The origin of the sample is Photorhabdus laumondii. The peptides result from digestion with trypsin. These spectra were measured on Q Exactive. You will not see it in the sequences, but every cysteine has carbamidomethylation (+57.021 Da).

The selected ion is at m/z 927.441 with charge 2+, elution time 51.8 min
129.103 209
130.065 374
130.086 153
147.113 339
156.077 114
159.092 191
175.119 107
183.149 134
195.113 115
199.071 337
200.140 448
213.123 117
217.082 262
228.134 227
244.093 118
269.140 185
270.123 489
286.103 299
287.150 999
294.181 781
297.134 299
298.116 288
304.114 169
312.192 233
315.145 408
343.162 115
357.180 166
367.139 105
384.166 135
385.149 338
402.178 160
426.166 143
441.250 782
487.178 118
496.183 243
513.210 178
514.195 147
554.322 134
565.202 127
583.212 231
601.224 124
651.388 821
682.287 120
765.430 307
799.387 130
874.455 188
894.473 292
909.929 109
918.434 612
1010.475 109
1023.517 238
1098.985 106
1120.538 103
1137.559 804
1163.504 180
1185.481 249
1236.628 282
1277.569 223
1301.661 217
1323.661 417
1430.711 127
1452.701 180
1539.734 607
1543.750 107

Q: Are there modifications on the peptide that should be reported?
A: Negative.

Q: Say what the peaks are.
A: 129.103 = y1-H2O, 130.086 = y1-NH3, 147.113 = y1, 159.092 = Imm-W, 199.071 = internal SE-H2O, 217.082 = internal SE, 244.093 = internal NE, 286.103 = internal SES-H2O, 287.150 = a2, 294.181 = y2, 297.134 = b2-H2O, 298.116 = b2-NH3, 304.114 = internal SES, 315.145 = b2, 343.162 = internal VNE, 384.166 = b3-H2O, 385.149 = b3-NH3, 402.178 = b3, 441.250 = y3, 487.178 = internal NEEN, 513.210 = b4-H2O, 514.195 = b4-NH3, 601.224 = b5-NH3, 651.388 = y5, 765.430 = y6, 894.473 = y7, 918.434 = parent-H2O++, 1023.517 = y8, 1120.538 = y9-NH3, 1137.559 = y9, 1185.481 = b10-H2O, 1236.628 = y10, 1323.661 = y11, 1452.701 = y12, 1539.734 = y13

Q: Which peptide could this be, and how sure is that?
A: QWSESVNEENPIFFK, 0.99